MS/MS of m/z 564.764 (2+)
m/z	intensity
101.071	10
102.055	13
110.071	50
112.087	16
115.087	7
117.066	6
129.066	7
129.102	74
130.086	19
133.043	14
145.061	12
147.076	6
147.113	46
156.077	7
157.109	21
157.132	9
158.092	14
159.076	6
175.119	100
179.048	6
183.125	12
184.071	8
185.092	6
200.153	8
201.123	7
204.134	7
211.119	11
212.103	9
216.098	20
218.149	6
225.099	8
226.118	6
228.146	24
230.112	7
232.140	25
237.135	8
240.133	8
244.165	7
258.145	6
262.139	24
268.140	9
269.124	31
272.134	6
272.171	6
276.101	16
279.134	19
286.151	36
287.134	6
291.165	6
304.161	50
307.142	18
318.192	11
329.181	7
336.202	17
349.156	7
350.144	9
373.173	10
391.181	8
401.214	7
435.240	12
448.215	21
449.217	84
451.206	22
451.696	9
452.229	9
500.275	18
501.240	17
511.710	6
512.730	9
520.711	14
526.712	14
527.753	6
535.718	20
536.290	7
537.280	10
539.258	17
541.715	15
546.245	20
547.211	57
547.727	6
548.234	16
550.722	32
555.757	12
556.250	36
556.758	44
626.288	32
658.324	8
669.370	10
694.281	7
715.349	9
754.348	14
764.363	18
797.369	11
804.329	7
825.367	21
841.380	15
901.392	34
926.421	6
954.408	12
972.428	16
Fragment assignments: y1 (175.119) | y2 (304.161) | y7 (804.329) | y8 (901.392) | y9 (972.428) | b2 (228.146) | b6 (536.290) | b8 (825.367) | b9 (954.408) | y1-H2O (157.109) | y1-NH3 (158.092) | y2-H2O (286.151) | y2-NH3 (287.134) | b2-NH3 (211.119) | a2 (200.153) | a8 (797.369) | a9 (926.421) | precursor-H2O++ (555.757) | precursor-NH3++ (556.250) | internal PGG (212.103) | imm E (102.055) | imm R-NH3 (112.087) | imm C(cam) (133.043)
Likeliest peptide: RAPPGGC(cam)EER (99%)
Modifications: carbamidomethylation on C7 | Elemental formula: C44H73N17O16S | Calculated mass: 1127.5142 Da | Share of listed intensity explained: 29% | Backbone bonds with an ion: 6 of 9 | Protein: Exosome complex component MTR3 (EXOSC6, Q5RKV6) | Species: Homo sapiens | Residues the ladder does not order: P4-G6, C7-E8

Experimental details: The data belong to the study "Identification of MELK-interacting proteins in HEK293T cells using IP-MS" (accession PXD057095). This one is from Homo sapiens. Sample details: strain: HEK293T; material: cell lysate; extract: anti-FLAG immunoprecipitate, 3×FLAG peptide eluate; time: 48 h after transfection. Proteolytic enzyme: trypsin. Instrument = Q Exactive HF; fragmentation = HCD.